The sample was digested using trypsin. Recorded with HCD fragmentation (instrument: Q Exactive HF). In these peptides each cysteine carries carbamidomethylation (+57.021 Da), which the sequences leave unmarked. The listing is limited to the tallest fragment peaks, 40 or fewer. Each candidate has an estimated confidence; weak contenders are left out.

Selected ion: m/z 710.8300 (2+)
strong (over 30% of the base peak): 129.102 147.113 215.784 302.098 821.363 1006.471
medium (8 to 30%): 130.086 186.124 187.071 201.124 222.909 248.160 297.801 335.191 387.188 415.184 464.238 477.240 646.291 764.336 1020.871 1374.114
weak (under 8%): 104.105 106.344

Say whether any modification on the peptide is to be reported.
None to report.

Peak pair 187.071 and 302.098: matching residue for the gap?
The residue matching the gap of 115.027 is aspartate (D), residue mass 115.027.

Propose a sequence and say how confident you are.
ADDLGKGGNEESTK [0.99]

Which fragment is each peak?
129.102: y1-H2O
130.086: y1-NH3
147.113: y1
186.124: internal GK
187.071: b2
248.160: y2
302.098: b3
335.191: y3
387.188: a4
415.184: b4
464.238: y4
764.336: y7
821.363: y8
1006.471: y10

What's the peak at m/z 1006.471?
m/z 1006.471 corresponds to y10, i.e. the last 10 residues (GKGGNEESTK), charge 1+.

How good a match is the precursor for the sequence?
theoretical_mz=710.8312; error=-1.6 ppm.

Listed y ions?
y1, y2, y3, y4, y7, y8 and y10.